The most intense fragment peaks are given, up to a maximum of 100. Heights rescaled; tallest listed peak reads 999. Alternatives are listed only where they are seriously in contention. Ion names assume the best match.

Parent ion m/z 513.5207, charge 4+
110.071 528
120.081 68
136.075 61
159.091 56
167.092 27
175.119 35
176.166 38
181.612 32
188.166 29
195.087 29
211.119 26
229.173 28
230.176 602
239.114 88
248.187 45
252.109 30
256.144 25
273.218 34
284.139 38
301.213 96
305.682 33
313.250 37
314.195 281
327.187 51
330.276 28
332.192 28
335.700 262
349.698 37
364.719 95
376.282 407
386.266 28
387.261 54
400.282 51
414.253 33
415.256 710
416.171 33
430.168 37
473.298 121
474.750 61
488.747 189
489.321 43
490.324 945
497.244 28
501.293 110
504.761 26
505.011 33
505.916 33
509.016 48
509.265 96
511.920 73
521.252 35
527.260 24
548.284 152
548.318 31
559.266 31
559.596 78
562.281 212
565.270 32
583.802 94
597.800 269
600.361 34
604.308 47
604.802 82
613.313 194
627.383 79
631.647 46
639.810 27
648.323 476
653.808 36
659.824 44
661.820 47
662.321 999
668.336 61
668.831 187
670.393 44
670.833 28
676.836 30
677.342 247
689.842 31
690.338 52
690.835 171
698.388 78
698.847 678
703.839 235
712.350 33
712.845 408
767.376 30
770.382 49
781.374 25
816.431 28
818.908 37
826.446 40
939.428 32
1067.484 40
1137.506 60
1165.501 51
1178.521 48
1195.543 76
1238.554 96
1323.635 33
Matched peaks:
* 110.071 = immonium H
* 120.081 = immonium F
* 159.091 = immonium W
* 273.218 = a1
* 301.213 = b1
* 305.682 = y3-NH3^2
* 314.195 = y3^2
* 364.719 = y4^2
* 376.282 = y1
* 387.261 = a2
* 415.256 = b2
* 473.298 = y2-NH3
* 490.324 = y2
* 509.016 = precursor-H2O^4
* 509.265 = precursor-NH3^4
* 604.308 = y8-H2O^2
* 604.802 = y8-NH3^2
* 613.313 = y8^2
* 627.383 = y3
* 668.336 = y9-H2O^2
* 668.831 = y9-NH3^2
* 670.393 = a4
* 677.342 = y9^2
* 698.388 = b4
* 770.382 = y10^2
* 781.374 = b11^2
* 818.908 = y11^2
* 826.446 = b5
* 1323.635 = b9
Possible sequences:
1. [TMT6plex]-ANPWQQFAETHNK[TMT6plex] with a sodium ion in place of a proton (+21.982 Da); the site is not settled - 90%
From protein: Small ribosomal subunit protein bS1 (rpsA, P0AG69) | Protein's organism: Escherichia coli

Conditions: Species: Escherichia coli. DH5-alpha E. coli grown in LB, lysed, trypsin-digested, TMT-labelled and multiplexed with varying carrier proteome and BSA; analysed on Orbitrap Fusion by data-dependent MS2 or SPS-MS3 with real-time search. Experimental condition: strain: DH5-alpha; material: cell lysate digest; medium: LB broth. Enzyme used for proteolysis: trypsin. Tandem mass spectra were obtained on Orbitrap Fusion by means of HCD fragmentation.